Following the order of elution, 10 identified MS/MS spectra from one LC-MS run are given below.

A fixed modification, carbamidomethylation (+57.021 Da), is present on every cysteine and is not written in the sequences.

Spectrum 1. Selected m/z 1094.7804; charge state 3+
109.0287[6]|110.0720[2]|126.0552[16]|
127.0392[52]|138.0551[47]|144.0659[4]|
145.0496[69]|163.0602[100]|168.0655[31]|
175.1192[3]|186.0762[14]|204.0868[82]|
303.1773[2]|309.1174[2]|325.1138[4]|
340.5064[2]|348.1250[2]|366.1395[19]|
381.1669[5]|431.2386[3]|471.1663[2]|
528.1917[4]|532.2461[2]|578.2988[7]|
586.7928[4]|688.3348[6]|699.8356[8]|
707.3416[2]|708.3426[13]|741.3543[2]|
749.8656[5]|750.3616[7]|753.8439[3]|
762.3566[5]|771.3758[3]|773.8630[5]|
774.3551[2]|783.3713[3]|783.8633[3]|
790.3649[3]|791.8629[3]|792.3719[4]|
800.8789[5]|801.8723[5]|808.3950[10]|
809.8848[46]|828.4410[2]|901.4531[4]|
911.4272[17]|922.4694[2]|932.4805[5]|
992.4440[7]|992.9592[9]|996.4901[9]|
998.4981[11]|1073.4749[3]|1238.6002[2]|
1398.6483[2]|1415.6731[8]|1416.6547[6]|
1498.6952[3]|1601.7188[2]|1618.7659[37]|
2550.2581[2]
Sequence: WGHN[+1864.6342]ITEFQQR picked at isotope +2 (fairly confident, 90%)
Chemical formula: C133H206N22O73; Monoisotopic mass: 3279.3084 Da; Share of listed intensity explained: 49%; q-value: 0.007; From protein: ERO1-like protein alpha (ERO1A, Q96HE7); Neutral mass: 3281.319 Da (M+2 peak); Order taken from the database: W1-G2, N4-I5
Fragment matches: y1 175.1192, y2 303.1773, y3 431.2386, y4 578.2988, y5 707.3416, y6 808.3950, y9++ 586.7928, b3 381.1669, ox HexNAc fragment 138.0551, ox HexNAc fragment 144.0659, ox HexNAc-2H2O 168.0655, ox HexNAc-H2O 186.0762, ox HexNAc 204.0868, ox HexHexNAc 366.1395, ox Hex2HexNAc 528.1917, Y0++ 708.3426, Y1++ 809.8848, Y2++ 911.4272, Y3++ 992.4440, Y4++ 1073.4749, Y0 1415.6731, Y1 1618.7659, immonium H 110.0720

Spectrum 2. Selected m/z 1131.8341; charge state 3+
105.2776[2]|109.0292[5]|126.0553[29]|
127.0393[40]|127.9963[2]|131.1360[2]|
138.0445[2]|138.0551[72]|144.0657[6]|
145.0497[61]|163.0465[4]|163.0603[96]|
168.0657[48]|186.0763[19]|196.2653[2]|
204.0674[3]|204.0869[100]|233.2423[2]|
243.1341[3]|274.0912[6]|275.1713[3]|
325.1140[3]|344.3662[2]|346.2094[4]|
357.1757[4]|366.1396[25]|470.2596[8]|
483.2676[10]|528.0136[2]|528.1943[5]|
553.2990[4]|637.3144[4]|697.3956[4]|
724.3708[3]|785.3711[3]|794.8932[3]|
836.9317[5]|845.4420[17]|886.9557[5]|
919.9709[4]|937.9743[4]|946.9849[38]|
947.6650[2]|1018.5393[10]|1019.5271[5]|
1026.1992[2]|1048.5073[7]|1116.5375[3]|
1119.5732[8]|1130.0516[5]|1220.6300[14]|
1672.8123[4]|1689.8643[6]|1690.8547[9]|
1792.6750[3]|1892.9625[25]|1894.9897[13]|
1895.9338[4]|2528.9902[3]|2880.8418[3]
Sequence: LEN[+1702.5813]ITTGTYTIHAQK picked at isotope +1 (fairly confident, 90%)
Chemical formula: C138H226N22O75; Monoisotopic mass: 3391.4547 Da; Share of listed intensity explained: 57%; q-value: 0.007; Neutral mass: 3392.480 Da (M+1 peak); Order taken from the database: L1-E2, G7-Y9, T10-I11, Q14-K15
Fragment matches: y2 275.1713, y3 346.2094, y4 483.2676, y6 697.3956, y9 1018.5393, y10 1119.5732, y11 1220.6300, y13++ 724.3708, b2 243.1341, b3 357.1757, b4 470.2596, b5-H2O 553.2990, ox HexNAc fragment 138.0551, ox HexNAc fragment 144.0657, ox HexNAc-2H2O 168.0657, ox HexNAc-H2O 186.0763, ox HexNAc 204.0869, ox HexHexNAc 366.1396, ox Hex2HexNAc 528.1943, Y0++ 845.4420, Y1++ 946.9849, Y2++ 1048.5073, Y0 1689.8643, Y1 1892.9625, Y0 iso1 1690.8547

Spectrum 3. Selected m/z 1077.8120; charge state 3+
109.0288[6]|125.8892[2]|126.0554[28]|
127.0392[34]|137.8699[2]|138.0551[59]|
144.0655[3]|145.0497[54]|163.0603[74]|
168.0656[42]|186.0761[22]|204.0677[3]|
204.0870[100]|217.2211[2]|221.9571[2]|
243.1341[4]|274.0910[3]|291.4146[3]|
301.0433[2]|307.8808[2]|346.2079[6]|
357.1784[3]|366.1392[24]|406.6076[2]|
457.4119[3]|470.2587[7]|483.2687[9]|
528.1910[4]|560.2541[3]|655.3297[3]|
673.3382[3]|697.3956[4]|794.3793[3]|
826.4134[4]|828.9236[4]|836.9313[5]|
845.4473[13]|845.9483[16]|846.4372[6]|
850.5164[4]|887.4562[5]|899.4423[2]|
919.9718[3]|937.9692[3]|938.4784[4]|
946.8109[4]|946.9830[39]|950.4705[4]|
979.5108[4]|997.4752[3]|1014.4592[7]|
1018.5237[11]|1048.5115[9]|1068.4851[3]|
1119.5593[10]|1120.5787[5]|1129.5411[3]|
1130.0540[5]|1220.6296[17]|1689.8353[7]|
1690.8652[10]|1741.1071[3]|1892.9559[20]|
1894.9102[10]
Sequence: LEN[+1540.5285]ITTGTYTIHAQK picked at isotope +1 (fairly confident, 90%)
Chemical formula: C132H216N22O70; Monoisotopic mass: 3229.4019 Da; Share of listed intensity explained: 56%; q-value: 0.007; Neutral mass: 3230.414 Da (M+1 peak); Order taken from the database: L1-E2, G7-Y9, T10-I11, A13-K15
Fragment matches: y3 346.2079, y4 483.2687, y6 697.3956, y9 1018.5237, y10 1119.5593, y11 1220.6296, b2 243.1341, b3 357.1784, b4 470.2587, b6-NH3 655.3297, ox HexNAc fragment 138.0551, ox HexNAc fragment 144.0655, ox HexNAc-2H2O 168.0656, ox HexNAc-H2O 186.0761, ox HexNAc 204.0870, ox HexHexNAc 366.1392, ox Hex2HexNAc 528.1910, Y0++ 845.4473, Y1++ 946.9830, Y2++ 1048.5115, Y3++ 1129.5411, Y1 1892.9559, Y0++ iso1 845.9483

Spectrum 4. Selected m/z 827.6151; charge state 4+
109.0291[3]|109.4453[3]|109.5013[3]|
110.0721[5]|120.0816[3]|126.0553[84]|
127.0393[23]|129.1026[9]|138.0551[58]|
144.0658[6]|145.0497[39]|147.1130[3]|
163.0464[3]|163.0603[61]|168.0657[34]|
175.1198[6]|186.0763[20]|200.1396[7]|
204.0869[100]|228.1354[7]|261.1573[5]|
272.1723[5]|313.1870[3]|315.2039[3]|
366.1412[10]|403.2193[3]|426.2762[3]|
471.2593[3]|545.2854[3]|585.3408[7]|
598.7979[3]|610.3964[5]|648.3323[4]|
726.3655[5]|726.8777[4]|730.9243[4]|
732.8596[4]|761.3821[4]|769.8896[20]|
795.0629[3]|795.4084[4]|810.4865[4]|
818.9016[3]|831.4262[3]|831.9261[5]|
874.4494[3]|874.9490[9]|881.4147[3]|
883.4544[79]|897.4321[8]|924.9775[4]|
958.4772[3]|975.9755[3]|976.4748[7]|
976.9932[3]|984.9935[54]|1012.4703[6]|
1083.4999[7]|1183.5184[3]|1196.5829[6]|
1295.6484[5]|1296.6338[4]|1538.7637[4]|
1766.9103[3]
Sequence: N[+1540.5285]ISGVVLADHSGAFHNK picked at isotope +1 (fairly confident, 90%)
Chemical formula: C135H216N26O69; Monoisotopic mass: 3305.4192 Da; Share of listed intensity explained: 59%; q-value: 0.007; From protein: Nicastrin (NCSTN, Q92542); Neutral mass: 3306.431 Da (M+1 peak); Order taken from the database: N1-I2, G4-V5, H10-A13, F14-H15
Fragment matches: y1 147.1130, y2 261.1573, y4 545.2854, y8 897.4321, y9 1012.4703, y10 1083.4999, y11 1196.5829, y11++ 598.7979, y12 1295.6484, y12++ 648.3323, y14++ 726.3655, y15 1538.7637, y15++ 769.8896, b2 228.1354, b5 471.2593, y1-H2O 129.1026, y15-NH3++ 761.3821, a2 200.1396, ox HexNAc fragment 138.0551, ox HexNAc fragment 144.0658, ox HexNAc-2H2O 168.0657, ox HexNAc-H2O 186.0763, ox HexNAc 204.0869, ox HexHexNAc 366.1412, Y0++ 883.4544, Y1++ 984.9935, immonium H 110.0721, immonium F 120.0816

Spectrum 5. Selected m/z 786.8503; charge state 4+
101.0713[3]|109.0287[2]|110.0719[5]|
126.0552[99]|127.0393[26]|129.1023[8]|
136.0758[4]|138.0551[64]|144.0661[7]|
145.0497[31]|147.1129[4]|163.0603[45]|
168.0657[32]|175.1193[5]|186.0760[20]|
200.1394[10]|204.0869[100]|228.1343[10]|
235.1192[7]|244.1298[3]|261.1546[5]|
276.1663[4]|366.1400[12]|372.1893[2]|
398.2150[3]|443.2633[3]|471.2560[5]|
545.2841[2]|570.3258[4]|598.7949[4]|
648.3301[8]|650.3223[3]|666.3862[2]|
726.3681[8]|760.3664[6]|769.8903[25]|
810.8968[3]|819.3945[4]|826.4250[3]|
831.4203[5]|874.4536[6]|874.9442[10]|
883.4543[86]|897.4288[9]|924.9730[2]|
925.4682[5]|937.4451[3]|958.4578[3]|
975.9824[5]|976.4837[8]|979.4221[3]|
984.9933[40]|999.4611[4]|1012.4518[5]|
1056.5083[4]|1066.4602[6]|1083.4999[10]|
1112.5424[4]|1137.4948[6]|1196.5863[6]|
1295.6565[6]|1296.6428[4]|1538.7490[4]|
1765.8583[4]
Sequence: N[+1378.4757]ISGVVLADHSGAFHNK (fairly confident, 90%)
Chemical formula: C129H206N26O64; Monoisotopic mass: 3143.3664 Da; Share of listed intensity explained: 63%; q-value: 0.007; From protein: Nicastrin (NCSTN, Q92542); Neutral mass: 3143.372 Da; Order taken from the database: S11-A13
Fragment matches: y1 147.1129, y2 261.1546, y3 398.2150, y4 545.2841, y7 760.3664, y8 897.4288, y9 1012.4518, y10 1083.4999, y11 1196.5863, y11++ 598.7949, y12 1295.6565, y12++ 648.3301, y14++ 726.3681, y15 1538.7490, y15++ 769.8903, y16++ 826.4250, b2 228.1343, b4 372.1893, b5 471.2560, b6 570.3258, y1-H2O 129.1023, y2-NH3 244.1298, y10-NH3 1066.4602, b7-NH3 666.3862, a2 200.1394, a5 443.2633, ox HexNAc fragment 138.0551, ox HexNAc fragment 144.0661, ox HexNAc-2H2O 168.0657, ox HexNAc-H2O 186.0760, ox HexNAc 204.0869, ox HexHexNAc 366.1400, Y0++ 883.4543, Y1++ 984.9933, immonium H 110.0719

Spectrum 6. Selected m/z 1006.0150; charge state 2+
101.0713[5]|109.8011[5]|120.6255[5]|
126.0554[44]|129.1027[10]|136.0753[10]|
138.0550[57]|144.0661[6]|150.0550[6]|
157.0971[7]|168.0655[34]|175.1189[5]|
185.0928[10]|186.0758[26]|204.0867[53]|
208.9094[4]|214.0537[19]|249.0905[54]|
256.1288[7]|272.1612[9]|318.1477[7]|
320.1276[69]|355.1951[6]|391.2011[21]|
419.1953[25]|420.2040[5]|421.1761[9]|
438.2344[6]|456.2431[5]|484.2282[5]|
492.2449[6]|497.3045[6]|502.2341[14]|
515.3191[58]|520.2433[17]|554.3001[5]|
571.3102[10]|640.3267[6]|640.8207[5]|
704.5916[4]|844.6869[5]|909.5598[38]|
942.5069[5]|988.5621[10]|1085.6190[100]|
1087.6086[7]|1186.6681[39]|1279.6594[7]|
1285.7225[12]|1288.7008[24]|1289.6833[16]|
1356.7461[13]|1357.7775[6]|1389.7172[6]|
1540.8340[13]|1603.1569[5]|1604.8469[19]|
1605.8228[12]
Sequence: TM[+15.9949]AVTPGTTTLPATVK and O-linked sugar of composition HexNAc2 (+406.159 Da), position not fixed by the fragments (fairly confident, 90%)
Neutral mass: 2010.015 Da
Fragment matches: y5 515.3191, y10 988.5621, y11 1085.6190, y12 1186.6681, b2 249.0905, b3 320.1276, b4 419.1953, b5 520.2433, y1-H2O 129.1027, y5-H2O 497.3045, b2-CH4SO 185.0928, b3-CH4SO 256.1288, b4-CH4SO 355.1951, b5-CH4SO 456.2431, b5-H2O 502.2341, a4 391.2011, a5 492.2449, ox HexNAc fragment 138.0550, ox HexNAc fragment 144.0661, ox HexNAc-2H2O 168.0655, ox HexNAc-H2O 186.0758, ox HexNAc 204.0867, Y0 1604.8469, internal AVT 272.1612, internal M[+15.9949]AV 318.1477, internal PGTTTL 571.3102

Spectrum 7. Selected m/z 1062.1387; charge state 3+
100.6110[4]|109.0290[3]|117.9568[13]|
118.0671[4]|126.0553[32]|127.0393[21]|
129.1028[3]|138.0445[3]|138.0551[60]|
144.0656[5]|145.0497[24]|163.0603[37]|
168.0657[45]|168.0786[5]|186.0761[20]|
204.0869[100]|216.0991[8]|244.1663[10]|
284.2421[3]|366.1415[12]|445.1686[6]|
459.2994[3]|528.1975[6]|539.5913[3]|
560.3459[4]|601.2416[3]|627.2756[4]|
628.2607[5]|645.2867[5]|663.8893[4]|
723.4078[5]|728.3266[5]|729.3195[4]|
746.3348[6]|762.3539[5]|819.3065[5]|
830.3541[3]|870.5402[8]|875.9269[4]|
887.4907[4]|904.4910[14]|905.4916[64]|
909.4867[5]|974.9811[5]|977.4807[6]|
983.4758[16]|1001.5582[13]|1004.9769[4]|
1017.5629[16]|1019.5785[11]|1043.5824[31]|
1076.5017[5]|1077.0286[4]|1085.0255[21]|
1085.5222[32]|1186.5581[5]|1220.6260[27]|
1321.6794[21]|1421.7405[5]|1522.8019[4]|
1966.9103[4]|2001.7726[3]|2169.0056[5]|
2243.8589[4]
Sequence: SQN[+1216.4229]DTVTPDVWYTSKPK picked at isotope +2 (fairly confident, 90%)
Chemical formula: C133H208N24O65; Monoisotopic mass: 3181.3708 Da; Share of listed intensity explained: 53%; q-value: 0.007; From protein: Plasma alpha-L-fucosidase (FUCA2, Q9BTY2); Neutral mass: 3183.394 Da (M+2 peak); Order taken from the database: S1-Q2, N3-D4, T5-V6, P8-V10, S14-K15, P16-K17
Fragment matches: y2 244.1663, y4 459.2994, y5 560.3459, y6 723.4078, y7 909.4867, y10 1220.6260, y11 1321.6794, b2 216.0991, b4 445.1686, b6 645.2867, b7 746.3348, y1-H2O 129.1028, b6-H2O 627.2756, b6-NH3 628.2607, b7-H2O 728.3266, ox HexNAc fragment 138.0551, ox HexNAc fragment 144.0656, ox HexNAc-2H2O 168.0657, ox HexNAc-H2O 186.0761, ox HexNAc 204.0869, ox HexHexNAc 366.1415, ox Hex2HexNAc 528.1975, Y0++ 983.4758, Y1++ 1085.0255, Y2++ 1186.5581, internal PDVWYT 762.3539, Y1++ iso1 1085.5222

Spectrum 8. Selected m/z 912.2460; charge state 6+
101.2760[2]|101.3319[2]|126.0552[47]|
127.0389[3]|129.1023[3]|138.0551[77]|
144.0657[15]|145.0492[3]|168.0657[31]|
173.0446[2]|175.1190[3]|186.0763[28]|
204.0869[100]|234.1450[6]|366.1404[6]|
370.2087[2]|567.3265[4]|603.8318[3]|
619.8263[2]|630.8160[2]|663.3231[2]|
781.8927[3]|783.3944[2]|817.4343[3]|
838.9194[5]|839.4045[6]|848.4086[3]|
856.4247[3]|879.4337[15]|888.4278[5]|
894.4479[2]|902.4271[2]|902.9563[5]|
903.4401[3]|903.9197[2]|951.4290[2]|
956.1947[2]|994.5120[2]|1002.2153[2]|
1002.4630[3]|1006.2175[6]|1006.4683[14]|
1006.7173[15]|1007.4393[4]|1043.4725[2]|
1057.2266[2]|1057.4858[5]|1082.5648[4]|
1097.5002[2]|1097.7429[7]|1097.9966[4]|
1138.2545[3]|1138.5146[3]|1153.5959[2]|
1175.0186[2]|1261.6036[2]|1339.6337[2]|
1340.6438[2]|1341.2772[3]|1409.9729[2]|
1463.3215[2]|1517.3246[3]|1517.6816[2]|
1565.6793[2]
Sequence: VVRPDSELGERPPEDNQSFQYDHEAFLGKEDSK with an N-glycan of about 1648 Da, composition not settled, taking the precursor as the M+2 isotope peak (fairly confident, 90%)
Neutral mass: 5467.432 Da
Fragment matches: y2 234.1450, y6 663.3231, y9 994.5120, y11++ 630.8160, b5 567.3265, b7 783.3944, b10 1082.5648, b11++ 619.8263, b15++ 838.9194, y1-H2O 129.1023, y17-NH3++ 1006.4683, b23-H2O++ 1339.6337, ox HexNAc fragment 138.0551, ox HexNAc fragment 144.0657, ox HexNAc-2H2O 168.0657, ox HexNAc-H2O 186.0763, ox HexNAc 204.0869, ox HexHexNAc 366.1404, Y1++++ 1006.2175, Y3++++ 1097.5002, Y1+++ 1341.2772, Y3++++ iso1 1097.7429, Y3++++ iso2 1097.9966

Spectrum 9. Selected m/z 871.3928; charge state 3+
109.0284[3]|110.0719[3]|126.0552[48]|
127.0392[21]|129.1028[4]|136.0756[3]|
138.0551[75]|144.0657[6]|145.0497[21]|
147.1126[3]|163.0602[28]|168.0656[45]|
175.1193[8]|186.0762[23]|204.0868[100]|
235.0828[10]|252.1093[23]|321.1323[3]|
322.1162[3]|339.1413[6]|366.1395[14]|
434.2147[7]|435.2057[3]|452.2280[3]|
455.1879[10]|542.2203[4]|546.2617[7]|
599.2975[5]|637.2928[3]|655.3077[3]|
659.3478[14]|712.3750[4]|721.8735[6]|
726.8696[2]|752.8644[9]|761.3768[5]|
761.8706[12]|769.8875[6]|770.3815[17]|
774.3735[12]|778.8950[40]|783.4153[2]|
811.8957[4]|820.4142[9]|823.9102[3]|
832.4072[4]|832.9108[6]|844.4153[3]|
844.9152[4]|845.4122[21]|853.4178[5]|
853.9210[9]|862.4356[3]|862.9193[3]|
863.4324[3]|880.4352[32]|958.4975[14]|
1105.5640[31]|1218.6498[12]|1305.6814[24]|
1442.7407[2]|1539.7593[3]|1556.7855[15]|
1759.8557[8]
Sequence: N[+1054.3700]HSIFLADINQER picked at isotope +1 (fairly confident, 90%)
Chemical formula: C107H171N23O52; Monoisotopic mass: 2610.1443 Da; Share of listed intensity explained: 69%; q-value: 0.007; From protein: Palmitoyl-protein thioesterase 1 (PPT1, P50897); Neutral mass: 2611.157 Da (M+1 peak); Order taken from the database: N10-E12
Fragment matches: y1 175.1193, y4 546.2617, y5 659.3478, y6 774.3735, y7 845.4122, y8 958.4975, y9 1105.5640, y10 1218.6498, y11 1305.6814, y12 1442.7407, y12++ 721.8735, b2 252.1093, b3 339.1413, b4 452.2280, b5 599.2975, b6 712.3750, b7 783.4153, b2-NH3 235.0828, b3-H2O 321.1323, b3-NH3 322.1162, b4-H2O 434.2147, b8-H2O 880.4352, ox HexNAc fragment 138.0551, ox HexNAc fragment 144.0657, ox HexNAc-2H2O 168.0656, ox HexNAc-H2O 186.0762, ox HexNAc 204.0868, ox HexHexNAc 366.1395, Y0++ 778.8950, Y0 1556.7855, Y1 1759.8557, immonium H 110.0719

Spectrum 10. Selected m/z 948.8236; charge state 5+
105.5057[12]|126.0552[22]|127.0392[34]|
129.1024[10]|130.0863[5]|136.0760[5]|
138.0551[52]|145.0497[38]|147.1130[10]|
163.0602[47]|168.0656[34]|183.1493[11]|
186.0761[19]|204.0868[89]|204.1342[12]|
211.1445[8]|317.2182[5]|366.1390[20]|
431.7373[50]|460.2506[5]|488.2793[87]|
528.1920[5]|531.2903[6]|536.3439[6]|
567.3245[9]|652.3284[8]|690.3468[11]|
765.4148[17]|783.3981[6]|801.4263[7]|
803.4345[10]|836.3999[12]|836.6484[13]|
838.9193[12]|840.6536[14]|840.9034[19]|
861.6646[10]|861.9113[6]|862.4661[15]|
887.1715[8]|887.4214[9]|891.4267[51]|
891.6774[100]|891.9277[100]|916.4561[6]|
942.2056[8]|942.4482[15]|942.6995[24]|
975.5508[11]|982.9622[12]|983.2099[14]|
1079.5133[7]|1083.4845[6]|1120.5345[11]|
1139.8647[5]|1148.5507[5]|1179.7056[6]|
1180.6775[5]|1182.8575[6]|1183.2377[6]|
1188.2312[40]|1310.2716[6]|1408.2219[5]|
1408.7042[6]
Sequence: VVRPDSELGERPPEDN[+1378.4757]QSFQYDHEAFLGK picked at isotope +2 (fairly confident, 90%)
Chemical formula: C199H305N43O90; Monoisotopic mass: 4737.0611 Da; Share of listed intensity explained: 57%; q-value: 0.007; From protein: Reticulocalbin-1 (RCN1, Q15293); Neutral mass: 4739.082 Da (M+2 peak); Order taken from the database: V1-D5, S6-E7, L8-D15, N16-Q20, H23-F26
Fragment matches: y1 147.1130, y2 204.1342, y3 317.2182, y7 801.4263, y8 916.4561, y9 1079.5133, b5 567.3245, b7 783.3981, b15++ 838.9193, y1-H2O 129.1024, y1-NH3 130.0863, b16-NH3++ 887.4214, ox HexNAc fragment 138.0551, ox HexNAc-2H2O 168.0656, ox HexNAc-H2O 186.0761, ox HexNAc 204.0868, ox HexHexNAc 366.1390, ox Hex2HexNAc 528.1920, Y0++++ 840.6536, Y1++++ 891.4267, Y2++++ 942.2056, Y0+++ 1120.5345, Y1+++ 1188.2312, immonium Y 136.0760, Y0++++ iso1 840.9034, Y1++++ iso1 891.6774, Y1++++ iso2 891.9277, Y2++++ iso1 942.4482, Y2++++ iso2 942.6995

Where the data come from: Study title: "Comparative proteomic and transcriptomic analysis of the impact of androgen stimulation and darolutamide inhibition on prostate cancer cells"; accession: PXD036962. Sample: Homo sapiens. Androgen-sensitive VCaP prostate cancer cells were stimulated with the synthetic androgen R1881 and treated with the AR antagonist darolutamide, and profiled by label-free proteomics at two time points. The study compares protein responses with transcript responses to androgen stimulation and AR inhibition. Sample conditions: strain: VCaP; material: prostate cancer cell line. Cleaved with trypsin. MS instrument: Q Exactive Plus | fragmentation: HCD.